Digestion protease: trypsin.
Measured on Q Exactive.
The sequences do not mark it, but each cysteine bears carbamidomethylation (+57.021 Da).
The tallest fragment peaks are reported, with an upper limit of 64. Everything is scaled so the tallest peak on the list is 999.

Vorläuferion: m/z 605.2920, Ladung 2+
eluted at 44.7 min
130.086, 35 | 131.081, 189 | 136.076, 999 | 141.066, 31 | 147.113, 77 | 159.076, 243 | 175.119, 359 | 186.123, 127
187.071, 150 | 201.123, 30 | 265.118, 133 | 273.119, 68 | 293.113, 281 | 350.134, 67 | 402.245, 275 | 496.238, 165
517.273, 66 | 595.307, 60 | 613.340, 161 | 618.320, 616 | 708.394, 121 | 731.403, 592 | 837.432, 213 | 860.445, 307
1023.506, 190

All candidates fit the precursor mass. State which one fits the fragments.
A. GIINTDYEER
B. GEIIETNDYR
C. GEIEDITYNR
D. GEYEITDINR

D
b and y ions with a match: 1 for A, 3 for B, 3 for C and 9 for D.

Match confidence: 99%
Peak assignments:
- 136.076: imm(Y)
- 159.076: a2
- 175.119: y1
- 187.071: b2
- 265.118: internal EY-CO
- 293.113: internal EY
- 350.134: b3
- 402.245: y3
- 517.273: y4
- 618.320: y5
- 731.403: y6
- 860.445: y7
- 1023.506: y8